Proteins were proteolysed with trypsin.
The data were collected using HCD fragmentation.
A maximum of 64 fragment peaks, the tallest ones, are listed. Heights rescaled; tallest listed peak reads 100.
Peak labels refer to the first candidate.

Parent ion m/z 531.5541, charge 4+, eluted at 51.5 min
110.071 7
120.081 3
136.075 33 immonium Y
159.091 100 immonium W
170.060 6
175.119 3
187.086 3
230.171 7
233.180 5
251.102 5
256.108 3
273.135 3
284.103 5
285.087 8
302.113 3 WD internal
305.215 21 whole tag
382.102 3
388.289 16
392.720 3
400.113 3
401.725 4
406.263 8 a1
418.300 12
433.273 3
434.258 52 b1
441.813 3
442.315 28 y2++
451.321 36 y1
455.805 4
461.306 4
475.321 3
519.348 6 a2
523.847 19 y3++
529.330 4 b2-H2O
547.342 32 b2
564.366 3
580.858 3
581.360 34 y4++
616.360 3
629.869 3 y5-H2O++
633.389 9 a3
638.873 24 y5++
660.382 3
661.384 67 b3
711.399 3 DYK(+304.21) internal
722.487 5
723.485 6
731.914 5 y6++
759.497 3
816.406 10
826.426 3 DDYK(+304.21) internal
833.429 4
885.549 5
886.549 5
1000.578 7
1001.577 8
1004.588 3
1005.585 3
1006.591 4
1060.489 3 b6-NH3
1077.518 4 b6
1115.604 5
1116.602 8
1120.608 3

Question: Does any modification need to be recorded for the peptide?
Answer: Yes, as follows: a TMTpro tag on the N-terminus, a TMTpro tag on K8 and a TMTpro tag on K9.

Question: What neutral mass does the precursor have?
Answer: Computed: 2122.187 Da. Method: (m/z − 1.00728) × 4.

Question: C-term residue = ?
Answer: Lysine [K].

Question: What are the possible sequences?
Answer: (+304.21)-ELNWDDYK(+304.21)K(+304.21) 0.99

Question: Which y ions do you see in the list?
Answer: y1, y2, y3, y4, y5 and y6.

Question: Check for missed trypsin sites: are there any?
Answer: 1, on the C-terminal side of K8.

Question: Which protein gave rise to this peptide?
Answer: Glycerol-3-phosphate dehydrogenase, mitochondrial (GPD2, P43304), residues 580 to 588.